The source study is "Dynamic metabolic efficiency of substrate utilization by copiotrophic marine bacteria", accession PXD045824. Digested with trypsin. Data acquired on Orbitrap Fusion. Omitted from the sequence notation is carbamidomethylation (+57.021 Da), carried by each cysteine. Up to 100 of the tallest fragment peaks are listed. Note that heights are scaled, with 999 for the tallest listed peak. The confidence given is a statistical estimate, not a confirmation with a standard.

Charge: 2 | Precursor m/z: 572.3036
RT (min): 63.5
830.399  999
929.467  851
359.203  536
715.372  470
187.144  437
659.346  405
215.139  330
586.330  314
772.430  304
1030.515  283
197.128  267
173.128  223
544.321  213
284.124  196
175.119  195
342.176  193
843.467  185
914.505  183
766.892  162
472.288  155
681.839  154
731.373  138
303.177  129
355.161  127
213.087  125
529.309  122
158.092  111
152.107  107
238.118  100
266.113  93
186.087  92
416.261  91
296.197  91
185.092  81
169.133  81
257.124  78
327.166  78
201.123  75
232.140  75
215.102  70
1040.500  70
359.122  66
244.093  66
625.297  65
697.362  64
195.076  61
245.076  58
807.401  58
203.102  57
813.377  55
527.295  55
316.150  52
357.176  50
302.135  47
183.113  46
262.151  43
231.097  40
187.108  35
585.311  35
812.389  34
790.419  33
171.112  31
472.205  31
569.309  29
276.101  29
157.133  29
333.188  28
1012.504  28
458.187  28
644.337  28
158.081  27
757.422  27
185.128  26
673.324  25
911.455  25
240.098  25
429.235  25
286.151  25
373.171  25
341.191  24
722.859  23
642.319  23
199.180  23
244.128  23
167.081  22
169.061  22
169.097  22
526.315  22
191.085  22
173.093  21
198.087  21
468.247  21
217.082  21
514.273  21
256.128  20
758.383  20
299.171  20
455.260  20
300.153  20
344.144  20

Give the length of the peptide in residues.
Residues: 10.

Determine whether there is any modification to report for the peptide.
Negative.

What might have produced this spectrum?
LTVDENLPSR
Match confidence: 0.99
Other candidates: n/a

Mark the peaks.
830.399 y7, 929.467 y8, 359.203 y3, 715.372 y6, 187.144 a2, 215.139 b2, 586.330 y5, 1030.515 y9, 197.128 b2-H2O, 173.128 int. TV-CO, 175.119 y1, 342.176 y3-NH3, 472.288 y4, 158.092 y1-NH3, 296.197 b3-H2O, 185.092 int. PS, 201.123 int. TV, 215.102 int. VD, 359.122 int. DEN, 244.093 int. EN, 697.362 y6-H2O, 245.076 int. DE, 813.377 y7-NH3, 316.150 int. TVD, 357.176 int. ENL, 183.113 int. TV-H2O, 262.151 y2, 187.108 int. VD-CO, 812.389 y7-H2O, 472.205 int. DENL, 569.309 y5-NH3, 1012.504 y9-H2O, 458.187 int. VDEN, 911.455 y8-H2O, 429.235 b4, 341.191 y3-H2O, 167.081 int. PS-H2O, 217.082 int. DE-CO, 455.260 y4-NH3, 344.144 int. VDE
Looks chimeric with: ETAALDQIAGR (2+, m/z 572.80): 231.097 b2, 232.140 y2, 302.135 b3, 303.177 y3, 373.171 b4, 416.261 y4, 544.321 y5, 659.346 y6, 772.430 y7, 843.467 y8, 914.505 y9